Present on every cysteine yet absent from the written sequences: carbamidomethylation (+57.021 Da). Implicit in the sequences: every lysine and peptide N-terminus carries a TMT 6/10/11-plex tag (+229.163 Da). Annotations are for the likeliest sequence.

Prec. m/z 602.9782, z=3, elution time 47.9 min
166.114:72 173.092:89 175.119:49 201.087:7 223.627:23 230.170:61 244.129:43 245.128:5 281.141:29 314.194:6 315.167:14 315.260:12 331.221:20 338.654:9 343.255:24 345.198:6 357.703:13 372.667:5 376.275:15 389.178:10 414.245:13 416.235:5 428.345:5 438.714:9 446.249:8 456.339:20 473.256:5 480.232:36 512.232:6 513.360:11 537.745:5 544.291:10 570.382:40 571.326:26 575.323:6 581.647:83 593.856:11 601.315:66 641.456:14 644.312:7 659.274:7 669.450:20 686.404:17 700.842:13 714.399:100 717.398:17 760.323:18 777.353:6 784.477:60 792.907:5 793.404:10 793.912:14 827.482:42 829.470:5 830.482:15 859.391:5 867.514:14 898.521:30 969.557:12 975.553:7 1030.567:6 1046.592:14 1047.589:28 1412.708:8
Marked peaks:
y1: 175.119
y2: 331.221
y2^2+: 166.114
y3: 446.249
y3^2+: 223.627
y4^2+: 281.141
y5^2+: 338.654
y6: 777.353
y6^2+: 389.178
y7^2+: 438.714
y8^2+: 512.232
b1: 343.255
b2: 456.339
b3: 513.360
b4: 570.382
b5: 669.450
b6: 784.477
y2-17: 314.194
y5-17: 659.274
y6-17: 760.323
y7-17: 859.391
y8-64^2+: 480.232
b7-64: 867.514
b12-64: 1412.708
a1: 315.260
a2: 428.345
a5: 641.456
precursor-64^3+: 581.647
cleaved tag: 230.170
Shortlist:
  LIGGVDM(ox)VTDDDRR (confidence 99%)
Mods: oxidation on M7
Molecular formula: C71[13C]4H128N21[15N]O27S
Matched intensity: 50%
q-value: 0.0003
Specificity: one end was not made by the enzyme
Residues whose order the peaks leave open: none

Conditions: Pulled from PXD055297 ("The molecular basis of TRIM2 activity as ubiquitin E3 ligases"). The study's record names Homo sapiens and Mus musculus. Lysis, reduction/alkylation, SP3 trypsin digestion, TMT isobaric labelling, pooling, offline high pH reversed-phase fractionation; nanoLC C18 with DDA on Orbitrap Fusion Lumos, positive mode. Digested with trypsin. Peptides were fragmented with HCD.